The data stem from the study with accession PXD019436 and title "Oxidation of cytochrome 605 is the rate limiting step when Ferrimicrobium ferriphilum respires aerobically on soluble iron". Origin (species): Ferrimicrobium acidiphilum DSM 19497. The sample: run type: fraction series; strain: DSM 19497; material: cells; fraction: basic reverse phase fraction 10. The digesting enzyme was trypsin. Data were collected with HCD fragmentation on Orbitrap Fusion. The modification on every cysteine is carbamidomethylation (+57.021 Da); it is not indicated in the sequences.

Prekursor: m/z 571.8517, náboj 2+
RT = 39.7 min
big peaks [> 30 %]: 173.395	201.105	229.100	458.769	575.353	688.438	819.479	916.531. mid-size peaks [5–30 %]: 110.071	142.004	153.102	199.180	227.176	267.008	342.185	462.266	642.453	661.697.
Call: LLPMILSSIR (very high)
Explained intensity: 75%
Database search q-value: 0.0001
Protein: Aminopeptidase (pepN, A0A0D8FXE1)
Position in protein: 733-742
Species: Ferrimicrobium acidiphilum
Assignments: 199.180 a2 | 201.105 internal PM-CO | 227.176 b2 | 229.100 internal PM | 342.185 internal LPM | 458.769 y8²⁺ | 462.266 y4 | 575.353 y5 | 688.438 y6 | 819.479 y7 | 916.531 y8